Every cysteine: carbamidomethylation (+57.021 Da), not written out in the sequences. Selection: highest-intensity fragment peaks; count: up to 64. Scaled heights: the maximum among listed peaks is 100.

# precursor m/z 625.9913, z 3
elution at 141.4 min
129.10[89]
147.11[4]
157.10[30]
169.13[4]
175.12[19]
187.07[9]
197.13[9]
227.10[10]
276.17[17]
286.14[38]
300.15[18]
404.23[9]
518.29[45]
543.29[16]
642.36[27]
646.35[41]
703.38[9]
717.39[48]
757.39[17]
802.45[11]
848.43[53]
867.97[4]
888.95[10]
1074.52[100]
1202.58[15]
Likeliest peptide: VGELFKQPEMAQTLER
Confidence: 99%
Modified residues: none
Formula: C82H134N22O26S
Calculated monoisotopic mass: 1874.9560 Da
Precursor mass error: -2.1 ppm
Intensity explained: 86%
Bond coverage: 10 of 15
Protein: Glutathione hydrolase proenzyme (ggt, Q88E09)
Residues: 192-207
Protein's organism: Pseudomonas putida
Peak annotations: y1 (175.12); y4 (518.29); y5 (646.35); y6 (717.39); y7 (848.43); y9 (1074.52); y10 (1202.58); y15²⁺ (888.95); b2 (157.10); b3 (286.14); b7 (802.45); a2 (129.10); int(GE) (187.07); int(PE) (227.10); int(FK) (276.17); int(GEL) (300.15); int(FKQ) (404.23)

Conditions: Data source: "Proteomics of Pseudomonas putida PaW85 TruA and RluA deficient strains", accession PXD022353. Organism of origin: Pseudomonas putida KT2440. Experimental condition: strain: PaW85 (KT2440 isogenic); material: whole cells; genotype: rluA deletion; medium: M9 glucose + casamino acids; time: mid-log phase. Cleavage enzyme: trypsin. What were the spectra measured on? LTQ Orbitrap XL.